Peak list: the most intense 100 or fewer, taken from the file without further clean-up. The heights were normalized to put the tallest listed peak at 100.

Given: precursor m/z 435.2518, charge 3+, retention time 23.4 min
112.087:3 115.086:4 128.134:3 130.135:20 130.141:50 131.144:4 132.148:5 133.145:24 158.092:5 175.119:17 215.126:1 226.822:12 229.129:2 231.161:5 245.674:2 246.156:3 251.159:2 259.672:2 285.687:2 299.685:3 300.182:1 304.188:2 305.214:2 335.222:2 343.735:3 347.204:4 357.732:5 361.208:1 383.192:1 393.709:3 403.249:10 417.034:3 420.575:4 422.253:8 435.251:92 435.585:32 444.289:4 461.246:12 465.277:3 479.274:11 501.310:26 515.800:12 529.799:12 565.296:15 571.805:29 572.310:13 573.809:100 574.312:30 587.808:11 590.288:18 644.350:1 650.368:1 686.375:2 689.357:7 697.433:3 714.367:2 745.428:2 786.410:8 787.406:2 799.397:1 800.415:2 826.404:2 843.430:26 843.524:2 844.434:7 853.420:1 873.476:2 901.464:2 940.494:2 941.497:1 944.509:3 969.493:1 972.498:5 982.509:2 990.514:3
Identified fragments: 112.09 imm. R-NH3; 128.13 reporter ion; 130.14 reporter ion; 130.14 reporter ion; 131.14 reporter ion; 132.15 reporter ion; 133.15 reporter ion; 158.09 y(1)-NH3; 175.12 y(1); 229.13 y(2)-NH3; 231.16 b(1)^2+; 246.16 y(2); 251.16 b(2)-NH3^2+; 259.67 b(2)^2+; 299.69 b(3)-NH3^2+; 305.21 cleaved tag; 347.20 y(3); 357.73 b(4)^2+; 383.19 int. GPVE; 393.71 y(7)^2+; 422.25 b(5)^2+; 435.25 precursor^3+; 435.59 precursor^3+ isotope; 461.25 y(4); 479.27 b(6)^2+; 501.31 b(2)-NH3; 529.80 b(7)^2+; 590.29 y(5); 689.36 y(6); 697.43 b(4)-NH3; 786.41 y(7); 787.41 y(7) isotope; 826.40 y(8)-NH3; 843.43 y(8); 844.43 y(8) isotope
Potential peptides:
#1 (+304.21)-RGPVENTAR	99%
Mods: a TMTpro tag on the N-terminus
Chemical formula: C48[13C]7H95N17[15N]2O17
Calculated mass: 1302.7329 Da
Precursor error: +0.5 ppm
Explained intensity: 59%
Measured neutral mass: 1302.734 Da
Order not shown by the fragments: none

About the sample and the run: Digest: trypsin. Analysis was carried out on Orbitrap Fusion Lumos.